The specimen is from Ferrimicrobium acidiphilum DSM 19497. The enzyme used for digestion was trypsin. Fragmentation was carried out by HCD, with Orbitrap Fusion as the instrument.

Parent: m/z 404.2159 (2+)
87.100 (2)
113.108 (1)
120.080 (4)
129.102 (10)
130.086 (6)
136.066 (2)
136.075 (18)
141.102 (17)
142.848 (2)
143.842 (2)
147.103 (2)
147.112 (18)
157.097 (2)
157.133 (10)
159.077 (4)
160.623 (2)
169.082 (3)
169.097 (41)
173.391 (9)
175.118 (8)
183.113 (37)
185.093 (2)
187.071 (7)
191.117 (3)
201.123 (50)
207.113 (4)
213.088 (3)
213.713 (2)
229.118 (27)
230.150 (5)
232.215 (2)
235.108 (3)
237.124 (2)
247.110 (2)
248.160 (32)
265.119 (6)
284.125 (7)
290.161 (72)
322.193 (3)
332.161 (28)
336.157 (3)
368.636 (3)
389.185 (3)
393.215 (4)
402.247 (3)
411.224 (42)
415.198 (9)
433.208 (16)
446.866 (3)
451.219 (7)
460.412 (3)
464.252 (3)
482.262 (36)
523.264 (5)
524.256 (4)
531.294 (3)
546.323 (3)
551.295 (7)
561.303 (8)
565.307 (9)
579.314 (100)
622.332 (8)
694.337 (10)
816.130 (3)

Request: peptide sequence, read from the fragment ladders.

Charge 2+ and m/z 404.2159 put the neutral mass of the precursor at 806.417 Da.

Here is the y series, read from the C-terminus and starting from water plus a proton (19.018):
y1 147.112: +128.094 = K
y2 248.160: +101.048 = T
y3 411.224: +163.064 = Y
y4 482.262: +71.038 = A
y5 579.314: +97.052 = P
y6 694.337: +115.023 = D
Last y ion to whole peptide (MH+): 113.09 = L/I

LDPAYTK is the matched peptide, and its calculated mass is 806.417 Da. The mass differences alone cannot distinguish L from I.

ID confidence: very high
Peak annotations: 129.102 y1-H2O, 130.086 y1-NH3, 136.075 imm(Y), 141.102 internal PA-CO, 147.112 y1, 169.097 internal PA, 185.093 internal DP-CO, 201.123 a2, 207.113 internal AY-CO, 213.088 internal DP, 229.118 b2, 230.150 y2-H2O, 235.108 internal AY, 237.124 internal YT-CO, 247.110 internal YT-H2O, 248.160 y2, 265.119 internal YT, 284.125 internal DPA, 290.161 y5++, 332.161 internal PAY, 336.157 internal AYT, 393.215 y3-H2O, 411.224 y3, 433.208 internal PAYT, 464.252 y4-H2O, 482.262 y4, 561.303 y5-H2O, 579.314 y5, 694.337 y6